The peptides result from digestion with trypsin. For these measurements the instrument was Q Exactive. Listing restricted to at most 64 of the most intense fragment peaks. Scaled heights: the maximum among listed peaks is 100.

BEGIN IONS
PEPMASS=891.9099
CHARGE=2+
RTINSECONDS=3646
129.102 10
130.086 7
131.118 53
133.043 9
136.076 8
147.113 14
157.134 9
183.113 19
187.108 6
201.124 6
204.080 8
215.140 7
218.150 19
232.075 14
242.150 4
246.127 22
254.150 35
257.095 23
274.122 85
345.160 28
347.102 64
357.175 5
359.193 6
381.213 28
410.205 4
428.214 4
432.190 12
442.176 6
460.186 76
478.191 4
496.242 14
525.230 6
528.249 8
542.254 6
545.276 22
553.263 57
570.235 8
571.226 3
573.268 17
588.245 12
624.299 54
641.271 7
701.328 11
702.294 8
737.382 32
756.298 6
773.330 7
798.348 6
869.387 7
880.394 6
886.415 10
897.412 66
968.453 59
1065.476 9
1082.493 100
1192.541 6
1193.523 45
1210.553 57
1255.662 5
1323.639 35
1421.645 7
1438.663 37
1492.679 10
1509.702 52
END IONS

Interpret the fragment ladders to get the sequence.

For precursor m/z 891.9099 and charge 2+: neutral mass 1781.805 Da.

y ions: C-terminus first, starting mass water plus a proton (19.018):
y1 147.113: +128.095 = K
y2 218.150: +71.037 = A
y3 381.213: +163.063 = Y
y4 496.242: +115.029 = D
y5 553.263: +57.021 = G
y6 624.299: +71.036 = A
y7 737.382: +113.083 = L/I
y8 897.412: +160.030 = C(+57.02)
y9 968.453: +71.041 = A
y10 1082.493: +114.040 = N
y11 1210.553: +128.060 = Q
y12 1323.639: +113.086 = L/I
y13 1438.663: +115.024 = D
y14 1509.702: +71.039 = A
From the last y ion to the whole peptide (MH+): 273.11 = a gap that may be C(+57.02) + L/I, or S + W (this step gives no order)

Starting from a proton (1.007), the b series reads from the N-terminus:
b2 274.122: +273.115 = a gap that may be C(+57.02) + L/I, or S + W (this step gives no order)
b3 345.160: +71.038 = A
b4 460.186: +115.026 = D
b5 573.268: +113.082 = L/I
b6 701.328: +128.060 = Q
b8 886.415: +185.087 = a gap that may be A + N, or G + Q (this step gives no order)

Partial sequence: <gap 273.115>ADLQNAC[+57.0215]LAGDYAK. Each L may be isoleucine.

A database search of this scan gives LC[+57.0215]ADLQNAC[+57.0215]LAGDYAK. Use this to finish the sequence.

273.115: LC[+57.0215], 273.115 by calculation
Whole peptide: calculated 1781.808 Da, measured 1781.805.

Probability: 0.99
Annotated peaks: y1 147.113, y2 218.150, y3 381.213, y4 496.242, y5 553.263, y6 624.299, y7 737.382, y8 897.412, y9 968.453, y10 1082.493, y11 1210.553, y12 1323.639, y13 1438.663, y14 1509.702, b2 274.122, b3 345.160, b4 460.186, b5 573.268, b6 701.328, b8 886.415, y1-H2O 129.102, y1-NH3 130.086, y2-NH3 201.124, y8-NH3 880.394, y10-NH3 1065.476, y11-H2O 1192.541, y11-NH3 1193.523, y13-NH3 1421.645, y14-NH3 1492.679, b4-H2O 442.176, b7-NH3 798.348, b8-NH3 869.387, a2 246.127, a4 432.190, a5 545.276, internal C[+57.0215]A-CO 204.080, internal C[+57.0215]A 232.075, internal LQ 242.150, internal C[+57.0215]AD 347.102, internal DLQ 357.175, internal ADLQ 428.214, imm. C(cam) 133.043, imm. Y 136.076